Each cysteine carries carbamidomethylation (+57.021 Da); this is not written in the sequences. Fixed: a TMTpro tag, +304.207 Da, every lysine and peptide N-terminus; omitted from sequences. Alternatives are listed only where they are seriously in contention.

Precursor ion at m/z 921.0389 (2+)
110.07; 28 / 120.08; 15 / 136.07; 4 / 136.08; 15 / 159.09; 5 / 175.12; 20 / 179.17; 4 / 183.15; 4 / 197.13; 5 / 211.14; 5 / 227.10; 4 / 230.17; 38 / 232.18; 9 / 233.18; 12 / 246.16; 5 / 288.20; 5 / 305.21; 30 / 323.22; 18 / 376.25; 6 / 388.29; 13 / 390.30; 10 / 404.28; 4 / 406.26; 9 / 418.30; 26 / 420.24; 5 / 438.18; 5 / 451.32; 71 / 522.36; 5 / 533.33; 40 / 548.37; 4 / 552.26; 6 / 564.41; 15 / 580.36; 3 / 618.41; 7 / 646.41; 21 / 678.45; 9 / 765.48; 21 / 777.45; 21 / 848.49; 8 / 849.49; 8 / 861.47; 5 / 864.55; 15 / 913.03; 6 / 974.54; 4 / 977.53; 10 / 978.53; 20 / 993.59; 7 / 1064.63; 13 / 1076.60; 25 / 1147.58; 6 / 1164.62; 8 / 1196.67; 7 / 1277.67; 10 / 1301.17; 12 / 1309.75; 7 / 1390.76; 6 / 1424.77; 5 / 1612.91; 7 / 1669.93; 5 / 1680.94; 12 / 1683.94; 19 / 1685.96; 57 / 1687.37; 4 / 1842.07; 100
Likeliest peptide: LDLMAEVSNLK 99%
Modified residues: only the fixed ones; Theoretical neutral mass: 1840.0625 Da; Matched intensity: 41%; Cleavages seen: 10 of 10; Protein match: Liprin-beta-1 isoform X1 (PPFIBP1, A0A9F2WEU8); Taxon: Python bivittatus
Explained peaks:
110.07; 28 = n/a / 120.08; 15 = n/a / 136.07; 4 = n/a / 136.08; 15 = n/a / 159.09; 5 = n/a / 175.12; 20 = n/a / 179.17; 4 = n/a / 183.15; 4 = n/a / 197.13; 5 = n/a / 211.14; 5 = n/a / 227.10; 4 = n/a / 230.17; 38 = n/a / 232.18; 9 = n/a / 233.18; 12 = n/a / 246.16; 5 = n/a / 288.20; 5 = n/a / 305.21; 30 = whole tag / 323.22; 18 = n/a / 376.25; 6 = n/a / 388.29; 13 = n/a / 390.30; 10 = a1 / 404.28; 4 = n/a / 406.26; 9 = n/a / 418.30; 26 = b1 / 420.24; 5 = n/a / 438.18; 5 = n/a / 451.32; 71 = y1 / 522.36; 5 = n/a / 533.33; 40 = b2 / 548.37; 4 = n/a / 552.26; 6 = n/a / 564.41; 15 = y2 / 580.36; 3 = n/a / 618.41; 7 = a3 / 646.41; 21 = b3 / 678.45; 9 = y3 / 765.48; 21 = y4 / 777.45; 21 = b4 / 848.49; 8 = b5 / 849.49; 8 = b5 isotope / 861.47; 5 = n/a / 864.55; 15 = y5 / 913.03; 6 = n/a / 974.54; 4 = n/a / 977.53; 10 = b6 / 978.53; 20 = n/a / 993.59; 7 = y6 / 1064.63; 13 = y7 / 1076.60; 25 = b7 / 1147.58; 6 = n/a / 1164.62; 8 = n/a / 1196.67; 7 = n/a / 1277.67; 10 = b9 / 1301.17; 12 = n/a / 1309.75; 7 = n/a / 1390.76; 6 = b10 / 1424.77; 5 = n/a / 1612.91; 7 = n/a / 1669.93; 5 = n/a / 1680.94; 12 = n/a / 1683.94; 19 = n/a / 1685.96; 57 = n/a / 1687.37; 4 = n/a / 1842.07; 100 = n/a

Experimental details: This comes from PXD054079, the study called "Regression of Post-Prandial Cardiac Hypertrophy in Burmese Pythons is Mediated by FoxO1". Sample origin: Python bivittatus. Sample details: material: heart ventricle tissue; mixed: pooled feeding timepoints (TMT multiplex). Digestion enzyme: trypsin. The instrument used was Q Exactive HF-X. Processing: isotope clusters collapsed and converted to charge 1; other peaks left as measured.